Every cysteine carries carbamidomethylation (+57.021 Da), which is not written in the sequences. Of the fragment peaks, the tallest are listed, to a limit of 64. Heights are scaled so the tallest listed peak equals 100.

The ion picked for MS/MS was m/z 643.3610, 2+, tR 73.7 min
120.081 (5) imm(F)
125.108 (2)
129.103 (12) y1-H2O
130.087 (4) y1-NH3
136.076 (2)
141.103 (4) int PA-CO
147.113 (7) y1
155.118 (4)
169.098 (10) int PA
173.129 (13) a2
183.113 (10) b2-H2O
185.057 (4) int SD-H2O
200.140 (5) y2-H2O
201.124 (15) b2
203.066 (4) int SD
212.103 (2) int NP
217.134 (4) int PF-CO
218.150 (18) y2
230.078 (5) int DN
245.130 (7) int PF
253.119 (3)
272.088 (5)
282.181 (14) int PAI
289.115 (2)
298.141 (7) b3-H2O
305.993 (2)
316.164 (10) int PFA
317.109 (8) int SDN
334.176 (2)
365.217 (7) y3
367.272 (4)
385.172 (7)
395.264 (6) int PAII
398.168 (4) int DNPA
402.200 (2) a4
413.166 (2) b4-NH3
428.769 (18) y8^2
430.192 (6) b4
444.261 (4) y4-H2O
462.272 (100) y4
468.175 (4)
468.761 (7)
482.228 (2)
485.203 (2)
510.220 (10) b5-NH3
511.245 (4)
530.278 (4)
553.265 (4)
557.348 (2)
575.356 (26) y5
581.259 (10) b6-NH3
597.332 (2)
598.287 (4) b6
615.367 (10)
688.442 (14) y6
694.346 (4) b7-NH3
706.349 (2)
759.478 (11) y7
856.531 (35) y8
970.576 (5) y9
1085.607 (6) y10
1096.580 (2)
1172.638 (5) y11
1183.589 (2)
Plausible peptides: {"LSDNPAIIPFAK": "near certain"}
Chemical formula: C60H96N14O17
Precursor mass error: -0.3 ppm
Intensity explained: 85%
Backbone bonds with an ion: 11 of 11
Peptide ends: one end was not made by the enzyme

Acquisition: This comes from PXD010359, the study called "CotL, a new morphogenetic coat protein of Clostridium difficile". This sample is of Clostridioides difficile 630 origin. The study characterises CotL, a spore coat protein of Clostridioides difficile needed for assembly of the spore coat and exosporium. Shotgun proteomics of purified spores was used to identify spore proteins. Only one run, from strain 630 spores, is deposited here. Sample details: strain: 630; material: spores; extract: total spore proteins, urea 8 M. Proteins were subjected to digestion with trypsin. Instrument = Q Exactive HF; fragmentation = HCD.